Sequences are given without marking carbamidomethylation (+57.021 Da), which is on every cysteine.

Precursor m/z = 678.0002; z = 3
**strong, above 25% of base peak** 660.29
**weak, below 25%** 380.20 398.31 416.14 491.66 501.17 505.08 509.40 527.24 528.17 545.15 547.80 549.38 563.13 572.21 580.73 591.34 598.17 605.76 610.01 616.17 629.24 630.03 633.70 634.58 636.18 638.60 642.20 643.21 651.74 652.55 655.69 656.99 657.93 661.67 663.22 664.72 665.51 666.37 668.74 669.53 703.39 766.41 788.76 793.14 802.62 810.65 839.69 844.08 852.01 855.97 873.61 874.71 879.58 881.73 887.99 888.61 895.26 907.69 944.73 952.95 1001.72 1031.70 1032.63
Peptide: KEAQAETDKSAAVSNEEPK, probability 0.99
Modifications: none
Elemental formula: C83H138N24O35
Calculated monoisotopic mass: 2030.9756 Da
Precursor error: +1.5 ppm
Explained intensity: 18%
Taxon: Staphylococcus aureus
Measured neutral mass: 2030.979 Da
Stretches of unproven order: K1-K9, S14-E17, P18-K19
Peak assignments: 895.26: b17++, 873.61: y8 or b8, 703.39: y6, 802.62: y7, 1031.70: y10, 944.73: y9, 1032.63: y10 13C, 1001.72: b9

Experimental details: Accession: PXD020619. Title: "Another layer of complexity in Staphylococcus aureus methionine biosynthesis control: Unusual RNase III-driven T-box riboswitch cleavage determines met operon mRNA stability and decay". Organism: Staphylococcus aureus subsp. aureus str. Newman. Protease: trypsin. For these spectra the fragmentation method was CID. Fragment masses are of low resolution, good to about 0.5 m/z.